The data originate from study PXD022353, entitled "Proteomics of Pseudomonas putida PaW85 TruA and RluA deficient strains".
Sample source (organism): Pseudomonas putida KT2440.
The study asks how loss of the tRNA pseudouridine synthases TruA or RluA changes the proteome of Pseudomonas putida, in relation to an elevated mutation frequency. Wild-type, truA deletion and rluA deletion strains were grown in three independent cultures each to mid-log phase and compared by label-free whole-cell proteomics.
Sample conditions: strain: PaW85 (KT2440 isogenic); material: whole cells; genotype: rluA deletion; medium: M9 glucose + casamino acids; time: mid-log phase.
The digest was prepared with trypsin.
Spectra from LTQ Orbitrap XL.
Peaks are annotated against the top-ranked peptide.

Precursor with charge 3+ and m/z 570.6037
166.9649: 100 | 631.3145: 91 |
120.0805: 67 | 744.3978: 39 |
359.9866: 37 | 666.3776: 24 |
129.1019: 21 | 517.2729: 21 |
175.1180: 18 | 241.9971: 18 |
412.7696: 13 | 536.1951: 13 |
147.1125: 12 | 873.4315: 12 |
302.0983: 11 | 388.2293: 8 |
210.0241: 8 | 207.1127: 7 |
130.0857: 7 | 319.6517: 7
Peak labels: y1 +R 175.12, y3 +NV 388.23, y4 +E 517.27, y5 +N 631.31, y6 +I 744.40, y7 +E 873.43, b5 536.20, a2 207.11, int. DGE 302.10, imm(F) 120.08
Interpretation: FSDGEISTEINENVR, 99%
Monoisotopic mass: 1708.7904 Da; Mass error: -0.7 ppm; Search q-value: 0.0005; Source protein: Ribose-phosphate pyrophosphokinase (prs, Q88PX6); Neutral mass: 1708.789 Da; Order not shown by the fragments: F1-E5, I6-T8, N13-V14